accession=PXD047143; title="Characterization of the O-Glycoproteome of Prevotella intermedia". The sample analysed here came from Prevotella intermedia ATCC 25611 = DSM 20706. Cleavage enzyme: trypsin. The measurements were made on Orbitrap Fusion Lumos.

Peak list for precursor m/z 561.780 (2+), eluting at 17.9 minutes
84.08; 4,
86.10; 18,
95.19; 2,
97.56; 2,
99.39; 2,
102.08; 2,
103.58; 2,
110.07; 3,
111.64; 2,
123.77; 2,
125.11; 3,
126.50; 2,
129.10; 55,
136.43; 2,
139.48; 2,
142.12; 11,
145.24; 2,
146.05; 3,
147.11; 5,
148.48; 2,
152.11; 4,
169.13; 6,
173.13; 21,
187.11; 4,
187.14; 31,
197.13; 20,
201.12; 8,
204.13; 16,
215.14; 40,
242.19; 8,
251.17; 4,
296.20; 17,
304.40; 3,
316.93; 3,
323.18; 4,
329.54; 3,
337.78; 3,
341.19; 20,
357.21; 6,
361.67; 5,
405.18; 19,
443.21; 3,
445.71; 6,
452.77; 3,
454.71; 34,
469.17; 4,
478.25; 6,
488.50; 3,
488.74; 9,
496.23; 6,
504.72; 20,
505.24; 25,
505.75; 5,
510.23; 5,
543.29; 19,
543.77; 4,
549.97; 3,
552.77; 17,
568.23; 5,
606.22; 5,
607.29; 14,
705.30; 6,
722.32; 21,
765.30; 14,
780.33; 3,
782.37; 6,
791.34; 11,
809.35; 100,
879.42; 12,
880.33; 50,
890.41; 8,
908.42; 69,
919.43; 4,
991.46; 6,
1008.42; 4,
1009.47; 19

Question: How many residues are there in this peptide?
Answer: Number of residues: 10.

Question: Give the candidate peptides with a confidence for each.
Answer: LTVSDEHHGK, 99%

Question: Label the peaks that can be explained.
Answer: 84.08 is immonium K-NH3 | 86.10 is immonium L/I | 110.07 is immonium H | 129.10 is y1-H2O | 147.11 is y1 | 173.13 is int(TV-CO) | 187.11 is y2-NH3 | 187.14 is a2 | 197.13 is b2-H2O | 201.12 is int(TV) | 204.13 is y2 | 215.14 is b2 | 296.20 is b3-H2O | 323.18 is y3-H2O | 341.19 is y3 | 361.67 is y6 2+ | 405.18 is y7 2+ | 445.71 is y8-H2O 2+ | 454.71 is y8 2+ | 469.17 is int(SDEH) | 478.25 is y4 | 496.23 is y9-H2O 2+ | 505.24 is y9 2+ | 552.77 is parent-H2O 2+ | 607.29 is y5 | 705.30 is y6-NH3 | 722.32 is y6 | 782.37 is b7 | 791.34 is y7-H2O | 809.35 is y7 | 890.41 is y8-H2O | 908.42 is y8 | 919.43 is b8 | 991.46 is y9-H2O | 1009.47 is y9

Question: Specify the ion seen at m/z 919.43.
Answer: At m/z 919.43 the ion is b8, which denotes the first 8 residues (LTVSDEHH), charge 1+.